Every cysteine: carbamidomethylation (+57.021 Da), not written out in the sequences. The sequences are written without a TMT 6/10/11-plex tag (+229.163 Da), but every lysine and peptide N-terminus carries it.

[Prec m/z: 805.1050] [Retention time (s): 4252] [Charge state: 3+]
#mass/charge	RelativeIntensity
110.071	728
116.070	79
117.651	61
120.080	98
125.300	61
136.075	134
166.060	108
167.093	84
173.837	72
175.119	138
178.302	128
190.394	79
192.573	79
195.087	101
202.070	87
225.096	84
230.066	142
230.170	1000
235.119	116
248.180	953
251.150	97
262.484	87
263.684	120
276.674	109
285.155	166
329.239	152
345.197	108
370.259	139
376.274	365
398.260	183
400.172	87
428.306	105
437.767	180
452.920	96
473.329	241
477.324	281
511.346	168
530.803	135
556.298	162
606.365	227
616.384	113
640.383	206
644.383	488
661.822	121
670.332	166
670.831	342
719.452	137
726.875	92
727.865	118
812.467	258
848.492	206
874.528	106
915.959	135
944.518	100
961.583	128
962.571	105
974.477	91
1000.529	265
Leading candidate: VVSEPAMGHSDLLELETK, confident, 99%
PTMs: only the fixed ones; Intensity explained: 44%; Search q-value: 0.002; Protein: Intraflagellar transport protein 81 homolog (Ift81, O35594); Residues: 298-315; Protein's organism: Mus musculus; Observed mass: 2412.293 Da
Assigned peaks:
| m/z | ion |
|---|---|
| 230.170 | intact tag |
| 110.071 | immonium H |
| 644.383 | b4 |
| 376.274 | y1 |
| 477.324 | y2 |
| 1000.529 | b8 |
| 812.467 | b6 |
| 606.365 | y3 |
| 848.492 | y5 |
| 670.332 | b11^2+ |
| 329.239 | b1 |
| 719.452 | y4 |
| 961.583 | y6 |
| 616.384 | a4 |
| 428.306 | b2 |
| 726.875 | b12^2+ |

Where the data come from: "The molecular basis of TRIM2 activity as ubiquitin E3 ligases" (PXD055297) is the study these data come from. The study's record names Homo sapiens and Mus musculus. Proteins were cut into peptides with trypsin. How were the ions fragmented? By HCD.